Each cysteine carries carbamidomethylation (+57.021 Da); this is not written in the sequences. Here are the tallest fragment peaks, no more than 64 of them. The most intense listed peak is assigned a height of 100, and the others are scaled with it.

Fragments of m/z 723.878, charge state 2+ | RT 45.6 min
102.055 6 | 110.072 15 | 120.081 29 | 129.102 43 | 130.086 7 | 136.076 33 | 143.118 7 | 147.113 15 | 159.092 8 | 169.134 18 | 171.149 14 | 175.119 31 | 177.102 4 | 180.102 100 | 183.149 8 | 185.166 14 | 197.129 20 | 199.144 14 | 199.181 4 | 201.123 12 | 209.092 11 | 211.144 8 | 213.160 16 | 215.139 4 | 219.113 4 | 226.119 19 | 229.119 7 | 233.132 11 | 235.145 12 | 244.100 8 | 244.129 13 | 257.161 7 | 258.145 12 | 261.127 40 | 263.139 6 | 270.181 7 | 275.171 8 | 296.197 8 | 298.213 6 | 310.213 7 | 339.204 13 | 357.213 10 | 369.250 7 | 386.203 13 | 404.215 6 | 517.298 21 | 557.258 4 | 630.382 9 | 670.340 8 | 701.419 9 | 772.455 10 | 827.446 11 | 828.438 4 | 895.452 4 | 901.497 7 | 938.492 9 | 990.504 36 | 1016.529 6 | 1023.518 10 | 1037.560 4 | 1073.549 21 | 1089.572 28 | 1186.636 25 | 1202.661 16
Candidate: IM[Oxidation]LGDEAALLEQK
Match confidence: secure, 99%
Runners-up: none in contention
Calculated mass: 1445.7436 Da; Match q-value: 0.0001; From protein: Nuclear pore complex protein Nup85 (NUP85, Q9BW27); Organism: Homo sapiens; Measured neutral mass: 1445.741 Da
Annotated peaks:
| m/z | ion |
|---|---|
| 102.06 | immonium E |
| 129.10 | y1-H2O |
| 130.09 | y1-NH3 |
| 147.11 | y1 |
| 197.13 | b2-CH4SO |
| 233.13 | a2 |
| 257.16 | y2-H2O |
| 258.15 | y2-NH3 |
| 261.13 | b2 |
| 275.17 | y2 |
| 298.21 | int. ALL |
| 310.21 | b3-CH4SO |
| 369.25 | int. AALL |
| 386.20 | y3-H2O |
| 404.22 | y3 |
| 517.30 | y4 |
| 630.38 | y5 |
| 701.42 | y6 |
| 772.46 | y7 |
| 901.50 | y8 |
| 1016.53 | y9 |
| 1073.55 | y10 |
| 1186.64 | y11 |

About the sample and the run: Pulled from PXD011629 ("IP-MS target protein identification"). Recorded for this sample: material: SDS-PAGE gel band of immunoprecipitate; treatment: immunoprecipitation with monoclonal antibody; extract: antibody pull-down, in-gel digest. Protein cleavage by trypsin. Fragmentation method: HCD.